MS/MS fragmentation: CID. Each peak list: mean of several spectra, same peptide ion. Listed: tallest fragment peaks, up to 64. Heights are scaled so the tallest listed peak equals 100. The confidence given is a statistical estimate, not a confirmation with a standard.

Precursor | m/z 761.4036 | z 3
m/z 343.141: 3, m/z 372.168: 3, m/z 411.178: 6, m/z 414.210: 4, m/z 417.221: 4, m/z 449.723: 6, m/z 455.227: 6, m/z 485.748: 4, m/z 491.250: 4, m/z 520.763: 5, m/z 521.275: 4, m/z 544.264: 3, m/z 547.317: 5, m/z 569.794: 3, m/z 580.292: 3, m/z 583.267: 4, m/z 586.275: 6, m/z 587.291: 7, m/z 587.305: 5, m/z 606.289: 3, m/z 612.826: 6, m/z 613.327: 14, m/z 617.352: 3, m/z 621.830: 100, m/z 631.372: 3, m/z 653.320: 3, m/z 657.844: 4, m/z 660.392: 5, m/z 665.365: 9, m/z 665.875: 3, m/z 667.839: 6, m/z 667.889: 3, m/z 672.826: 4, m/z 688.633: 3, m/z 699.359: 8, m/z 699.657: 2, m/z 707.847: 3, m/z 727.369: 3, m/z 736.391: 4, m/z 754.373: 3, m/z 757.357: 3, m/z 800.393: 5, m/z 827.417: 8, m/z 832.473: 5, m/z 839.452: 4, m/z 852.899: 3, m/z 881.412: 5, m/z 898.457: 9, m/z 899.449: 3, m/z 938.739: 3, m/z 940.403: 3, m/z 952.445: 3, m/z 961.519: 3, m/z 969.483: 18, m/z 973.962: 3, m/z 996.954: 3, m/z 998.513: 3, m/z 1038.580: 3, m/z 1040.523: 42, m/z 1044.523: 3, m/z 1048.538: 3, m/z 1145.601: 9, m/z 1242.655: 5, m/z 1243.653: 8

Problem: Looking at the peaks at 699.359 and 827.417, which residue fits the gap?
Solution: The peaks are 128.058 apart, matching glutamine (Q) with residue mass 128.059.

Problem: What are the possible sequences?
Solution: VFAHMLQAAAPPSEATITSLAR
Probability: 0.99

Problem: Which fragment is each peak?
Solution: 411.178 internal PPSE, 414.210 b7^2+, 449.723 b8^2+, 455.227 b4, 520.763 b10^2+, 547.317 y5, 583.267 internal PPSEAT, 586.275 b5, 612.826 y12-18^2+, 613.327 y12-17^2+, 621.830 y12^2+, 660.392 y6, 699.359 b6, 827.417 b7, 832.473 y8, 881.412 b8-17, 898.457 b8, 899.449 b8 isotope, 952.445 b9-17, 961.519 y9, 969.483 b9, 1040.523 b10, 1048.538 y10, 1145.601 y11, 1242.655 y12

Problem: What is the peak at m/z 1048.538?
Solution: The peak at m/z 1048.538 is y10: the last 10 residues (SEATITSLAR), charge 1+.

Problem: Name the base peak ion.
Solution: m/z 621.830 corresponds to y12^2+, i.e. the last 12 residues (PPSEATITSLAR), charge 2+.

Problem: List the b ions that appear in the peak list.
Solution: b4, b5, b6, b7, b8, b9 and b10.